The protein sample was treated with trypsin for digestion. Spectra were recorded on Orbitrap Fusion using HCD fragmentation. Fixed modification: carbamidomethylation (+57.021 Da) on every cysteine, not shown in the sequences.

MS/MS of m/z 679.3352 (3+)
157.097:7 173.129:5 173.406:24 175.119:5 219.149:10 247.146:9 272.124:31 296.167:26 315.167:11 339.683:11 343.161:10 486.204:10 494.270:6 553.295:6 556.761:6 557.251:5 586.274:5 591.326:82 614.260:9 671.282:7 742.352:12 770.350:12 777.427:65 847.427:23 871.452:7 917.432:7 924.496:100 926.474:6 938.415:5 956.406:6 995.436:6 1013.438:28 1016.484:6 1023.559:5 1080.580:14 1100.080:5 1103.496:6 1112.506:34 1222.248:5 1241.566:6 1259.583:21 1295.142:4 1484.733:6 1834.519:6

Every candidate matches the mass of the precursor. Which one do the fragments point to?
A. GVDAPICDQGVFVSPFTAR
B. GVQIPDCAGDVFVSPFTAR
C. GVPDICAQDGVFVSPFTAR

Which one? A, GVDAPICDQGVFVSPFTAR.

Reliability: 0.99
Peaks accounted for: 924.50 [y8], 591.33 [y5], 777.43 [y7], 1112.51 [b11], 272.12 [b3], 1013.44 [b10], 296.17 [y5^2], 847.43 [y15^2], 1259.58 [b12], 1080.58 [y10], 742.35 [y13^2], 339.68 [y6^2], 315.17 [a4], 486.20 [internal PICD], 219.15 [internal VF-CO], 343.16 [b4], 614.26 [internal PICDQ], 247.15 [internal VF], 157.10 [b2], 671.28 [internal PICDQG], 494.27 [y4], 1241.57 [b12-H2O], 956.41 [b9], 995.44 [b10-H2O], 553.30 [b6], 1023.56 [y9], 938.42 [b9-H2O], 175.12 [y1]